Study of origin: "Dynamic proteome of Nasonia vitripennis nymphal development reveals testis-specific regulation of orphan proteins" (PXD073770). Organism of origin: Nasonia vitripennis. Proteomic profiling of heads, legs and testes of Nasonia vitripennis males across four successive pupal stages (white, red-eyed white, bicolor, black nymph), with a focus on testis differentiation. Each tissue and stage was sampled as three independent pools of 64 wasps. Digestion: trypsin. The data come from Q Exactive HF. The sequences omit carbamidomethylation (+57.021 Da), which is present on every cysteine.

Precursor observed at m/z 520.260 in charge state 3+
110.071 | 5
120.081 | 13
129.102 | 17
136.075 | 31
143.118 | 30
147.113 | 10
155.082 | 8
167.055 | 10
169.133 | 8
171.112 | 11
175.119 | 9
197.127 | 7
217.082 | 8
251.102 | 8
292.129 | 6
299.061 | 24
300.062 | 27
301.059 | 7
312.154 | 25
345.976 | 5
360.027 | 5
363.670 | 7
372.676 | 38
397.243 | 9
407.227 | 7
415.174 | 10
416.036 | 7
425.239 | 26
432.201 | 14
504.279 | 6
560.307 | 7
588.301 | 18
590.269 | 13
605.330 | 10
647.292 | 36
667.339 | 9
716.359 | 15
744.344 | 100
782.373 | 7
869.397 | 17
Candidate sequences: {"PVDLYQVPGSAPCR": "99%"}
Modified residues: only the fixed ones
Matched intensity: 63%
Bonds covered: 10 of 13
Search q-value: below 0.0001
From protein: Uncharacterized protein (100114423, A0A7M6UDL5)
Protein positions: 2-15
Organism: Nasonia vitripennis
Neutral mass: 1557.758 Da
Annotation: 136.075 Y immonium | 155.082 int PG | 169.133 a2 | 175.119 y1 | 197.127 b2 | 292.129 int YQ | 312.154 b3 | 363.670 y7-H2O++ | 372.676 y7++ | 397.243 a4 | 407.227 b4-H2O | 415.174 y3-NH3 | 425.239 b4 | 432.201 y3 | 504.279 int LYQV | 560.307 a5 | 588.301 b5 | 590.269 y5 | 647.292 y6 | 716.359 b6 | 744.344 y7